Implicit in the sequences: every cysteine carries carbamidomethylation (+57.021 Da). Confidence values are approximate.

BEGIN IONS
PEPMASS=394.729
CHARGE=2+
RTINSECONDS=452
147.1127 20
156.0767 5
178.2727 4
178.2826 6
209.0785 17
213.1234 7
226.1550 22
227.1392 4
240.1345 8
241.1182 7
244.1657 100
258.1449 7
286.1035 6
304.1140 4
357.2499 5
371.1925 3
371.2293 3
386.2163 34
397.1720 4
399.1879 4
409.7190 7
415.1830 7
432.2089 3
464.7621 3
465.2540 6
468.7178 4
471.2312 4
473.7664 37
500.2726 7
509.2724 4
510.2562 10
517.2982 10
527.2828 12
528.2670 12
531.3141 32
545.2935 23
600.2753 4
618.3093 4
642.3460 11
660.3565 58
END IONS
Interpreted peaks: 147.11 = y1 | 226.16 = y2-H2O | 227.14 = y2-NH3 | 240.13 = b2-H2O | 241.12 = b2-NH3 | 244.17 = y2 | 258.14 = b2 | 286.10 = internal-ESS-H2O | 304.11 = internal-ESS | 357.25 = y3 | 386.22 = p-NH3 2+ | 415.18 = b4-NH3 | 432.21 = b4 | 517.30 = a5 | 527.28 = b5-H2O | 528.27 = b5-NH3 | 531.31 = y5 | 545.29 = b5 | 642.35 = b6 | 660.36 = y6
Peptide: KESSLPK
Estimated confidence: 0.99
Mods: none
Chemical formula: C34H61N9O12
Backbone bonds with an ion: 5 of 6
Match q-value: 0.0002

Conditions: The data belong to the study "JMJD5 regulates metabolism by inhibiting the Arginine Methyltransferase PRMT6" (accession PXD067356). Species in the dataset: Homo sapiens and Mus musculus. Protease for the digest: trypsin. Fragment spectra were generated by HCD and measured on Orbitrap Fusion Lumos.